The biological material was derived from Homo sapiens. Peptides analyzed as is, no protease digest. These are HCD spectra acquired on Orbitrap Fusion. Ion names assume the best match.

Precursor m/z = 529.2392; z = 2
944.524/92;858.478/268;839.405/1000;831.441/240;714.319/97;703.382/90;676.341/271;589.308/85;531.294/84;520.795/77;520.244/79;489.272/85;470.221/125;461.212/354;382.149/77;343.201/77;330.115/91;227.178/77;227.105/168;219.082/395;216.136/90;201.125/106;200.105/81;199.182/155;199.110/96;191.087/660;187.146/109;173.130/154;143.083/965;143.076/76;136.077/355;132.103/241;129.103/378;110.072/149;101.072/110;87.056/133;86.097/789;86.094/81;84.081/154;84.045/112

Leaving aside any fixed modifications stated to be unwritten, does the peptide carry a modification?
No, none to report.

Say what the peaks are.
84.045 is imm E-H2O | 84.081 is imm K-NH3 | 86.097 is imm L/I | 132.103 is y1 | 136.077 is imm Y | 191.087 is a2 | 199.110 is internal-PE-CO | 216.136 is internal-SK | 219.082 is b2 | 227.105 is internal-PE | 330.115 is internal-PEC | 382.149 is b3 | 461.212 is y4 | 589.308 is y5 | 676.341 is y6 | 839.405 is y7

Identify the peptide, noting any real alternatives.
SMYSKPECL
Confidence in the match: high
Not ruled out: nothing close

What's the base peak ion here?
Peak m/z 839.405 -> y7: the last 7 residues (YSKPECL), charge 1+.

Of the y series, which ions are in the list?
y1, y4, y5, y6 and y7.